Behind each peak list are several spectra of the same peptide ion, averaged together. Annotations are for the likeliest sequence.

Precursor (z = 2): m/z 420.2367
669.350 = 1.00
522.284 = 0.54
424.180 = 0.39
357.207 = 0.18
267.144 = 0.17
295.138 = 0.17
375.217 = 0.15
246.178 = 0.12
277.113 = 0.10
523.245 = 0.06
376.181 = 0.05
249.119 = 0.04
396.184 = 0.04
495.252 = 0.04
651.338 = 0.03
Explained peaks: 246.178 -> y2 +VK, 375.217 -> y3 +E, 522.284 -> y4 +F, 669.350 -> y5 +F, 357.207 -> y3-H2O, 651.338 -> y5-H2O, 376.181 -> FEV internal, 424.180 -> FFE internal
Peptide candidates: {"GIFFEVK": 0.99}
Calculated mass: 838.4589 Da | Intensity explained: 80% | Bond coverage: 4 of 6 | Order taken from the database: G1-I2, V6-K7

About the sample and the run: Species of origin: Zea mays. Fragmentation was carried out by CID.